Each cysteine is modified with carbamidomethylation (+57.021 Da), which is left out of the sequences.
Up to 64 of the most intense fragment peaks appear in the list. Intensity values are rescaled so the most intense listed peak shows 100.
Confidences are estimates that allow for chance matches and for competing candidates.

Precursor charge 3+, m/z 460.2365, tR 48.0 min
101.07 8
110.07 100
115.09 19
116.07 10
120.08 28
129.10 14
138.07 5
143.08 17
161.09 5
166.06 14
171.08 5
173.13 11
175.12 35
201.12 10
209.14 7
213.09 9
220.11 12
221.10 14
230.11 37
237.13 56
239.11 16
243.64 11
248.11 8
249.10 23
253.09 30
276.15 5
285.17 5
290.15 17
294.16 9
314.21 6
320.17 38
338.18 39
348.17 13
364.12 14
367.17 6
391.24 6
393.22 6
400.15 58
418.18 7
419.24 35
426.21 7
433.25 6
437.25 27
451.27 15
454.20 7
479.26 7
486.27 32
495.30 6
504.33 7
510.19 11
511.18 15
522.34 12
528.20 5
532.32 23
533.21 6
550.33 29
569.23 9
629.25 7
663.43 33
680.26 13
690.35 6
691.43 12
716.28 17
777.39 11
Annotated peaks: 101.07 immonium Q, 110.07 immonium H, 173.13 int TV-28, 201.12 int TV, 209.14 a2, 221.10 int HT-18, 230.11 int TQ, 237.13 b2, 239.11 int HT, 253.09 int HD, 314.21 int TVL, 320.17 b3-18, 338.18 b3, 367.17 int TQH, 400.15 y3, 419.24 b4-18, 437.25 b4, 451.27 int HTVL, 454.20 int STQH, 510.19 y4-18, 511.18 y4-17, 522.34 a5, 528.20 y4, 532.32 b5-18, 550.33 b5, 629.25 y5, 716.28 y6
Putative peptide: VHTVLISTQHDE [almost certain]
Modifications: none; Share of listed intensity explained: 59%; Measured neutral mass: 1377.688 Da; Cleavage: one end was not made by the enzyme

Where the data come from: In terms of species, the sample is from Arabidopsis thaliana. Experimental condition: genotype: FER-GFP transgenic; treatment: FER-GFP pull-down. Protease used: trypsin. Data were collected with HCD fragmentation on Q Exactive Plus.